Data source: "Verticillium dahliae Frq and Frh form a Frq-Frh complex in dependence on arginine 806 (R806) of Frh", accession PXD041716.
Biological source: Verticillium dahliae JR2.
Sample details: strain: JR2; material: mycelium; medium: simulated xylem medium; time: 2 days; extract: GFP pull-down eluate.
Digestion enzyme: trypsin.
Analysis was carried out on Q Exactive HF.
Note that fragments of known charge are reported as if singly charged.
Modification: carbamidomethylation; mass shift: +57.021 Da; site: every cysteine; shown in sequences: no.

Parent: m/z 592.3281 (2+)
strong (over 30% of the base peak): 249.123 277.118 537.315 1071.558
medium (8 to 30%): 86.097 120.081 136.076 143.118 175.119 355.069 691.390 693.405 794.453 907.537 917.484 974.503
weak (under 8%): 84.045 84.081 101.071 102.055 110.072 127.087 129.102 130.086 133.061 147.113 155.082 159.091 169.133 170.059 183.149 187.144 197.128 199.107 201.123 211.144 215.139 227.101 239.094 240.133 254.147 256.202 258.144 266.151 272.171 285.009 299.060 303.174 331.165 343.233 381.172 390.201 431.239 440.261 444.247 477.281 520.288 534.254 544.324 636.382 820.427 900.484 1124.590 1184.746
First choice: FELTGVPPAPR
Estimated confidence: 0.99
Close rivals: n/a
Formula: C55H86N14O15
Precursor error: +1.6 ppm
Intensity explained: 60%
Bonds covered: 8 of 10
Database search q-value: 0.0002
Protein's organism: Verticillium dahliae
Measured neutral mass: 1182.642 Da
Order taken from the database: F1-E2, P8-A9
Labelled peaks:
m/z 175.119: y1
m/z 272.171: y2
m/z 440.261: y4
m/z 537.315: y5
m/z 636.382: y6
m/z 693.405: y7
m/z 794.453: y8
m/z 907.537: y9
m/z 277.118: b2
m/z 390.201: b3
m/z 520.288: y5-NH3
m/z 249.123: a2
m/z 169.133: int VP-CO
m/z 187.144: int LT-CO
m/z 197.128: int VP
m/z 215.139: int LT
m/z 240.133: int TGV-H2O
m/z 258.144: int TGV
m/z 266.151: int PPA
m/z 84.045: imm(E-H2O)
m/z 86.097: imm(L/I)
m/z 102.055: imm(E)
m/z 120.081: imm(F)